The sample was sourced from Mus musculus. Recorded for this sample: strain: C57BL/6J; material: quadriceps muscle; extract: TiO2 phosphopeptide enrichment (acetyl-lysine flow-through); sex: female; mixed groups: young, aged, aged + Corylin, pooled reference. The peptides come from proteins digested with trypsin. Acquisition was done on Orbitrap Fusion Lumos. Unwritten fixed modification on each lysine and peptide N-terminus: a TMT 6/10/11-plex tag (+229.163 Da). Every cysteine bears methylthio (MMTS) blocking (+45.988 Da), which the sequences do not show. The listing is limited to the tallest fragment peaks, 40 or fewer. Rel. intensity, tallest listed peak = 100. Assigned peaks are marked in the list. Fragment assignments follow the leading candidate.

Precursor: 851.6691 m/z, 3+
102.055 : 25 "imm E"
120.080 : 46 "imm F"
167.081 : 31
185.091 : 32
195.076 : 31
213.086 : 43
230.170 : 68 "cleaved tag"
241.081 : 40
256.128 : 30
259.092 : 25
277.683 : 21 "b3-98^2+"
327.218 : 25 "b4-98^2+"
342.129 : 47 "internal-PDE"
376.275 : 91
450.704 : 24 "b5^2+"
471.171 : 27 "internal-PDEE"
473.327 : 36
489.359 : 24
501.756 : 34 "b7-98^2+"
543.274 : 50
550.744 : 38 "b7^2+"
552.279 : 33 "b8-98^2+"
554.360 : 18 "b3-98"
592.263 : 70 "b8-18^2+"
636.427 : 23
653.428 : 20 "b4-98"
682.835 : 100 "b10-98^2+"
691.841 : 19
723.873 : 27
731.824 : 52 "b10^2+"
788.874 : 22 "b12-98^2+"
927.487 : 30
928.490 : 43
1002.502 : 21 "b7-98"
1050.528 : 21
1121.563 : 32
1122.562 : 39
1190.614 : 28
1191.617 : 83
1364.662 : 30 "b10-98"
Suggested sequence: RVS[+79.9663]VCAETFNPDEEEEDND
Est. probability: 90%
Formula: C97[13C]4H155N25[15N]O45PS2; Calculated mass: 2551.9923 Da; Mass error: -2.7 ppm; Bonds covered: 3 of 18; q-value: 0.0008; Organism: Mus musculus; Precursor neutral mass: 2551.985 Da; Cleavage: one end was not made by the enzyme; Order not shown by the fragments: R1-C5, A6-E7, T8-N10, P11-D19